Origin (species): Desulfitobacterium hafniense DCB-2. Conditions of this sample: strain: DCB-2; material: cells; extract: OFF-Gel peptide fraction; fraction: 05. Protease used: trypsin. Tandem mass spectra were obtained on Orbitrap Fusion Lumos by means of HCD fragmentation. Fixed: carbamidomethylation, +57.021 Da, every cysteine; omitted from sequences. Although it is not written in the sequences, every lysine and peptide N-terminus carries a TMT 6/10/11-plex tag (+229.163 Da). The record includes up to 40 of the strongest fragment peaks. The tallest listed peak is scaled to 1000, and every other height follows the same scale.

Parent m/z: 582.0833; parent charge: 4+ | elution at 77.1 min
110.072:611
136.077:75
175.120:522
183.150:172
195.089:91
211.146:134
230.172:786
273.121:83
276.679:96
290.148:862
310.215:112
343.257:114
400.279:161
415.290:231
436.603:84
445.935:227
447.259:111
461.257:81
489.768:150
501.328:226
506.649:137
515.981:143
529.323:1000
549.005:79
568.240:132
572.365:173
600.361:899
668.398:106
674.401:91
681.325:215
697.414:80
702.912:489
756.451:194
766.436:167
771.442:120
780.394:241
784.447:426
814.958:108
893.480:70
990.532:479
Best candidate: LGEAPSHGKPIVLYDDR, 99%
Modifications: only the fixed ones
Chemical formula: C99[13C]8H171N25[15N]2O30
Matched intensity: 96%
Taxon: Desulfitobacterium hafniense
Matched peaks: 175.120 [y_1]; 290.148 [y_2]; 568.240 [y_4]; 681.325 [y_5]; 780.394 [y_6]; 893.480 [y_7]; 990.532 [y_8]; 674.401 [y_9^2]; 702.912 [y_10^2]; 771.442 [y_11^2]; 814.958 [y_12^2]; 343.257 [b_1]; 400.279 [b_2]; 529.323 [b_3]; 600.361 [b_4]; 697.414 [b_5]; 784.447 [b_6]; 461.257 [b_7^2]; 489.768 [b_8^2]; 668.398 [b_9^2]; 445.935 [b_9^3]; 515.981 [b_11^3]; 549.005 [b_12^3]; 273.121 [y_2-NH3]; 766.436 [b_6-H2O]; 501.328 [a_3]; 572.365 [a_4]; 756.451 [a_6]; 183.150 [internal PI-CO]; 195.089 [internal HG]; 211.146 [internal PI]; 310.215 [internal PIV]; 415.290 [internal GK]; 110.072 [Imm-H]; 136.077 [Imm-Y]; 230.172 [tag ion]